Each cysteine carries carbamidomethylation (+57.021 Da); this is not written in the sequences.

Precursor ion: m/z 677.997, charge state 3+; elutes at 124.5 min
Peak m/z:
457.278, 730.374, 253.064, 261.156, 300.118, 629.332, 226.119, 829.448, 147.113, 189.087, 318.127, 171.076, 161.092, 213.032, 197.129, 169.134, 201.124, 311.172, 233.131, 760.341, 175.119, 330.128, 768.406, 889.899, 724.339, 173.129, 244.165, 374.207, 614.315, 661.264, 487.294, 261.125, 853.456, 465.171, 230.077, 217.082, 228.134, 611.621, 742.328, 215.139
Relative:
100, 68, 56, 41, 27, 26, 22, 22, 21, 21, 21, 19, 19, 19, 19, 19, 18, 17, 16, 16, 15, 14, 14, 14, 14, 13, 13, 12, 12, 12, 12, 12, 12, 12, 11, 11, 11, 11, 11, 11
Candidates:
1. TSEIDDVLNDTVTGDPVNK (prob. 0.99)
Modified residues: none; Chemical formula: C84H138N22O36; Monoisotopic mass: 2030.9644 Da; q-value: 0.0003; Protein: V-type proton ATPase 116 kDa subunit a 1 (unc-32, P30628); Residues: 235-253; Protein's organism: Caenorhabditis elegans; Neutral mass: 2030.969 Da; Order not fixed by the main ion series: T1-S2, I4-D6, L8-T11, G14-D15, P16-V17
Peak annotations:
mz,ion
147.11,y1
161.09,a2
169.13,int. PV-CO
171.08,b2-H2O
173.13,int. TV-CO
189.09,b2
197.13,int. PV
201.12,int. TV
217.08,int. SE
228.13,int. LN
230.08,int. ND
261.16,y2
300.12,b3-H2O
311.17,int. PVN
318.13,b3
330.13,int. DDV
457.28,y4
629.33,y6
661.26,b6
730.37,y7
742.33,b7-H2O
760.34,b7
829.45,y8

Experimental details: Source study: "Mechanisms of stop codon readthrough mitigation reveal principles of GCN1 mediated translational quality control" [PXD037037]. The study covers Caenorhabditis elegans and Homo sapiens. The digest was prepared with trypsin. Fragmentation: HCD; instrument: Q Exactive HF.